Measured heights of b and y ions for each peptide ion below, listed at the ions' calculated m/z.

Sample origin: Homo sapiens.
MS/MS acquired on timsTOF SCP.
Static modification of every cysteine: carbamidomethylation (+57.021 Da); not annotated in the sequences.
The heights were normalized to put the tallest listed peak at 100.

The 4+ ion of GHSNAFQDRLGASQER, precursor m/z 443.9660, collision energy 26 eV
282.120, 68 "b3+"
396.163, 49 "b4+"
467.200, 100 "b5+"
516.265, 85 "y9++"
519.252, 82 "y4+"
563.773, 55 "b10++"
580.294, 83 "y10++"
590.289, 61 "y5+"
592.284, 83 "b11++"
614.268, 36 "b6+"
647.311, 36 "y6+"
760.395, 75 "y7+"

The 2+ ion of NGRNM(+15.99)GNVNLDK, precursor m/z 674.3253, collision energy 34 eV
262.140, 95 "y2+"
328.173, 100 "b3+"
375.224, 63 "y3+"
442.216, 19 "b4+"
489.267, 39 "y4+"
588.335, 75 "y5+"
759.400, 65 "y7+"
760.315, 32 "b7+"
859.384, 70 "b8+"
973.427, 29 "b9+"
1086.511, 58 "b10+"
1176.579, 47 "y10+"
1201.538, 17 "b11+"

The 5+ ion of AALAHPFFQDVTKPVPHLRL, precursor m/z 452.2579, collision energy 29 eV
288.203, 57 "y2+"
318.203, 100 "y5++"
401.287, 61 "y3+"
464.262, 62 "b5+"
492.259, 72 "b9++"
538.346, 38 "y4+"
635.399, 62 "y5+"
734.467, 38 "y6+"
831.520, 94 "y7+"
959.615, 22 "y8+"
1060.663, 22 "y9+"
1159.731, 33 "y10+"

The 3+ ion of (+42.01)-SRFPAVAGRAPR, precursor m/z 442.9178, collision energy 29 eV
265.640, 65 "b4++"
272.172, 60 "y2+"
286.151, 26 "b2+"
343.209, 62 "y3+"
363.722, 23 "y7++"
399.241, 33 "y8++"
433.219, 69 "b3+"
447.767, 93 "y9++"
492.772, 51 "b9++"
499.310, 27 "y4+"
521.301, 61 "y10++"
528.291, 100 "b10++"
530.272, 13 "b4+"
556.331, 51 "y5+"
576.817, 49 "b11++"
601.309, 33 "b5+"
627.369, 30 "y6+"
700.378, 38 "b6+"
726.437, 44 "y7+"
828.436, 30 "b8+"

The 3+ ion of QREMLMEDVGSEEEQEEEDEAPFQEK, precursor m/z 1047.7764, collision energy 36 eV
517.226, 83 "b8++"
648.335, 100 "y5+"
658.334, 66 "b5+"
719.372, 44 "y6+"
804.339, 66 "y13++"
848.415, 65 "y7+"
1025.422, 38 "b17++"
1033.444, 41 "b8+"
1092.484, 79 "y9+"
1221.527, 33 "y10+"
1247.497, 46 "b21++"

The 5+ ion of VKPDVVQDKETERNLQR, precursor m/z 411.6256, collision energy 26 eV
383.727, 68 "b7++"
408.228, 70 "y6++"
416.262, 53 "y3+"
440.250, 61 "b4+"
458.752, 75 "y7++"
523.273, 100 "y8++"
530.305, 36 "y4+"
569.809, 74 "b10++"
587.320, 88 "y9++"
644.834, 67 "y10++"
686.406, 43 "y5+"
758.397, 64 "y12++"
815.448, 93 "y6+"

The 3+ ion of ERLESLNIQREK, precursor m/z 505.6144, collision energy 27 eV
286.151, 38 "b2+"
308.158, 50 "b5++"
337.203, 46 "y5++"
394.225, 34 "y6++"
421.722, 34 "b7++"
432.257, 24 "y3+"
450.767, 36 "y7++"
494.283, 63 "y8++"
528.278, 25 "b4+"
542.293, 11 "b9++"
560.315, 100 "y4+"
615.310, 61 "b5+"
615.346, 25 "y10++"
673.399, 23 "y5+"
684.865, 38 "b11++"
728.394, 39 "b6+"
787.442, 35 "y6+"
842.437, 42 "b7+"
955.521, 20 "b8+"

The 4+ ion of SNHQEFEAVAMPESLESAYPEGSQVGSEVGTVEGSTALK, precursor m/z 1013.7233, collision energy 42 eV
331.234, 36 "y3+"
402.727, 60 "y8++"
467.200, 43 "b4+"
472.199, 66 "b8++"
519.314, 25 "y5+"
521.733, 61 "b9++"
531.295, 44 "y11++"
557.252, 100 "b10++"
576.335, 35 "y6+"
596.242, 37 "b5+"
622.772, 48 "b11++"
705.378, 53 "y7+"
779.336, 64 "b14++"
781.407, 5 "y16++"
804.446, 33 "y8+"
872.353, 27 "b7+"
905.494, 39 "y9+"
917.955, 52 "y19++"
943.390, 19 "b8+"
943.915, 88 "b17++"
962.515, 35 "y10+"
966.481, 52 "y20++"
979.433, 67 "b18++"
1042.459, 22 "b9+"
1048.013, 53 "y21++"
1061.584, 42 "y11+"
1113.496, 20 "b10+"
1244.536, 28 "b11+"
1246.040, 47 "b23++"
1334.680, 11 "y14+"
1356.148, 5 "y27++"
1359.603, 48 "b25++"